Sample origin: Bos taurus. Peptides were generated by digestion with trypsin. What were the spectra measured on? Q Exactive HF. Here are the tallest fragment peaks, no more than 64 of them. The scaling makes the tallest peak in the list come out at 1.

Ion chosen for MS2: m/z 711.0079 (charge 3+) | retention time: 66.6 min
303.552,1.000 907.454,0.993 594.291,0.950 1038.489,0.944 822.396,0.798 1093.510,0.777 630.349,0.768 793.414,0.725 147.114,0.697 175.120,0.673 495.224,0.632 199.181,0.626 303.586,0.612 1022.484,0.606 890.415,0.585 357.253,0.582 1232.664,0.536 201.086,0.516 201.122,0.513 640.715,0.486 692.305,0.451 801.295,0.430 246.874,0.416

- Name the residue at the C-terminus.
  K = lysine.

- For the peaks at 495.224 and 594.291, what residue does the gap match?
  Measured gap 99.067 versus residue mass 99.068: a match to valine (V).

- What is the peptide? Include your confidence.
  {"DELHVVEAEAMNYEGSPIK": 0.99}

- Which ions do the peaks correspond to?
  147.114 y1; 201.086 internal EA; 357.253 y3; 495.224 b4; 594.291 b5; 630.349 y6; 793.414 y7; 822.396 b7; 890.415 y8-17; 907.454 y8; 1022.484 b9; 1038.489 y9; 1093.510 b10

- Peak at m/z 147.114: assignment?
  Ion y1 is the peak at m/z 147.114: the last residue (K), charge 1+.

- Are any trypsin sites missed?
  No missed cleavages.

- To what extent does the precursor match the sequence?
  theoretical_mz=711.0053; error=+3.7 ppm.

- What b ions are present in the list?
  b4, b5, b7, b9 and b10.